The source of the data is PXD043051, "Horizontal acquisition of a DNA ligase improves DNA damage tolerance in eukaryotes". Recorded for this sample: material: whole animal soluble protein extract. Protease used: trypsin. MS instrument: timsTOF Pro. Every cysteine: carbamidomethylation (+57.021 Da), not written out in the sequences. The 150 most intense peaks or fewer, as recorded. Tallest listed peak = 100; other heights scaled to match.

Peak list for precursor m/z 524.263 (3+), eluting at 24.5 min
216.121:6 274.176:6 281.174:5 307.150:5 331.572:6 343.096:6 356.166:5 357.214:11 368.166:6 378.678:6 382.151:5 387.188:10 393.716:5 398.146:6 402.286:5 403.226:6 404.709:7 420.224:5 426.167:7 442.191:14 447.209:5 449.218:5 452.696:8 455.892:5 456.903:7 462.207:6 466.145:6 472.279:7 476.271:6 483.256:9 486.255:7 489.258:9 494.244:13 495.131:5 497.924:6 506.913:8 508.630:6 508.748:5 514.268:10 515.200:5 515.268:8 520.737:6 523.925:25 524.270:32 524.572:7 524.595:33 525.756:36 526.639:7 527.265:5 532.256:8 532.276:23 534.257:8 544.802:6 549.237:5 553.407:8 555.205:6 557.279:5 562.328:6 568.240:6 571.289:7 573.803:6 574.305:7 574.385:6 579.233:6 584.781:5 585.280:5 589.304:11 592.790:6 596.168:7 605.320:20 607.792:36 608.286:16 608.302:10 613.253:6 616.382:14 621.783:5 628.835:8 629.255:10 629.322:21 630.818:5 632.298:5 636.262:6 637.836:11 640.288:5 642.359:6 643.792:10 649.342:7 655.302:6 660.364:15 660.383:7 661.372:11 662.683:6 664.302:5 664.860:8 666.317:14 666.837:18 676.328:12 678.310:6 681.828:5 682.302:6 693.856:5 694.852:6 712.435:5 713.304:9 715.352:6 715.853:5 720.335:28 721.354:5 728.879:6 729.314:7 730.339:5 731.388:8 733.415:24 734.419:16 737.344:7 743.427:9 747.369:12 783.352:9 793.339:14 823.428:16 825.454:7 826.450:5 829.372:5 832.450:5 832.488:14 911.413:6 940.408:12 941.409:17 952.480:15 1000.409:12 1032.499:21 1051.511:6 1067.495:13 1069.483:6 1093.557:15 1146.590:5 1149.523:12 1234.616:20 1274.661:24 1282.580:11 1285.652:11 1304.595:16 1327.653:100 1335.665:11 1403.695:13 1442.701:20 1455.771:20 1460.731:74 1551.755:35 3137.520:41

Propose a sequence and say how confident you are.
- DKLFDEYKEQQK (confidence 0.99)

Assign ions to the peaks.
357.21 b3, 403.23 y3, 447.21 b7-18^2, 514.27 y4-18, 532.28 y4, 534.26 y8^2, 584.78 b9^2, 585.28 b9^2 M+1, 607.79 y9^2, 640.29 b10-17^2, 642.36 y5-18, 660.36 y5, 661.37 y5 M+1, 730.34 b6-18, 823.43 y6, 911.41 b7, 952.48 y7, 1067.50 y8, 1327.65 y10, 1455.77 y11

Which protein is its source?
Structural maintenance of chromosomes protein (EDS130_LOCUS8722, A0A813Y440, Adineta ricciae), residues 689 to 700 (shared; other genes: 15).

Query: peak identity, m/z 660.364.
m/z 660.364 = y5; the last 5 residues (KEQQK), charge 1+.